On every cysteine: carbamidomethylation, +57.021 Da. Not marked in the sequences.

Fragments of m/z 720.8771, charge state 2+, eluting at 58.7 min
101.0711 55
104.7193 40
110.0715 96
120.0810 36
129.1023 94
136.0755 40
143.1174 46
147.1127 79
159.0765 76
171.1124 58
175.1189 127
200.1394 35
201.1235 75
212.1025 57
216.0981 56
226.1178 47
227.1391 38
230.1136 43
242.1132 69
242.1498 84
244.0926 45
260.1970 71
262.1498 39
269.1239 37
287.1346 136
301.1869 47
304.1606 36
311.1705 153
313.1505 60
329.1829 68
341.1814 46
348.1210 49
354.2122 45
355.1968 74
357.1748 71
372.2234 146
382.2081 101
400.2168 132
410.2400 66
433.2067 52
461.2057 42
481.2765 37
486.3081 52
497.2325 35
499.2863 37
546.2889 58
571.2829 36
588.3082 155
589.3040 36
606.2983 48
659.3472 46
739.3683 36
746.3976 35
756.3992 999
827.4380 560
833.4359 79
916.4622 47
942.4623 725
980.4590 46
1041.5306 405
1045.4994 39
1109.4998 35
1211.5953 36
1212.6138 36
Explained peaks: 175.1189 y1; 262.1498 y2; 588.3082 y6; 659.3472 y7; 756.3992 y8; 827.4380 y9; 942.4623 y10; 1041.5306 y11; 159.0765 b2; 230.1136 b3; 287.1346 b4; 400.2168 b5; 499.2863 b6; 571.2829 y6-NH3; 739.3683 y8-NH3; 212.1025 b3-H2O; 269.1239 b4-H2O; 382.2081 b5-H2O; 481.2765 b6-H2O; 372.2234 a5; 143.1174 internal-GL-CO; 171.1124 internal-GL; 216.0981 internal-SAG; 242.1498 internal-AGL; 329.1829 internal-SAGL
Call: ASAGLVDAPAPSAASR
P(correct): 99%
Modifications: none
Molecular formula: C60H101N19O22
Cleavages seen: 11 of 15
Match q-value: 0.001
Source protein: Synapsin-2 (Syn2, Q64332)
Protein positions: 97-112
Taxon: Mus musculus
Residues whose order the peaks leave open: A1-S2, P11-A14

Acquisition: In terms of species, the sample is from Mus musculus. Conditions of this sample: genotype: wild type. Proteins were subjected to digestion with trypsin. Precursors were fragmented using HCD; instrument: Q Exactive Plus.